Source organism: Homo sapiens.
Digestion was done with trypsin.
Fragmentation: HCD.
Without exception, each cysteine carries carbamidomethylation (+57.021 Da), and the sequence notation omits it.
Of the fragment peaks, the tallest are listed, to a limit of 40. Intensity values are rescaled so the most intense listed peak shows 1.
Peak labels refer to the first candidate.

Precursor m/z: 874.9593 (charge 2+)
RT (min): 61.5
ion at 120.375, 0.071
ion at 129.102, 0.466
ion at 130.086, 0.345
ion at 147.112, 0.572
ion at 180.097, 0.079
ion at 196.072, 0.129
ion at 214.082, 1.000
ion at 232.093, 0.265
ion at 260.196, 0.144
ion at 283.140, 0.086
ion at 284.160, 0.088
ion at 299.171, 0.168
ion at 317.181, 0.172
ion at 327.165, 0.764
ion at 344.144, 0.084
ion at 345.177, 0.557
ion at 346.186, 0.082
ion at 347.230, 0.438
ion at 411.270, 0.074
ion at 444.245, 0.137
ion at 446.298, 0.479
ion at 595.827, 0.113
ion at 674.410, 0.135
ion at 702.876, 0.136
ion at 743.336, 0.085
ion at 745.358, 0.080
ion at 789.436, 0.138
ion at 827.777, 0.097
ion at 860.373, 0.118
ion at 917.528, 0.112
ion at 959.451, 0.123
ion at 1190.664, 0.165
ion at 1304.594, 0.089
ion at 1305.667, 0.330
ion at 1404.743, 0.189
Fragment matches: {"y1-H2O": 129.102, "y1-NH3": 130.086, "y1": 147.112, "b2-H2O": 214.082, "b2": 232.093, "y2": 260.196, "a3": 317.181, "b3-H2O": 327.165, "DLD internal": 344.144, "b3": 345.177, "y3": 347.230, "b4": 444.245, "y4": 446.298, "y10++": 595.827, "y6": 674.410, "y12++": 702.876, "b13++": 745.358, "y7": 789.436, "y8": 917.528, "y11": 1305.667, "y12": 1404.743}
Call: [Carbamyl]-STIVDCLKDLDVSIK
ID confidence: very strong, 99%
Formula: C74H129N19O27S; Calculated mass: 1747.9026 Da; Bond coverage: 11 of 14; Protein match: AP-1 complex subunit gamma-1 (AP1G1, O43747); Protein positions: 348-362; Taxon: Homo sapiens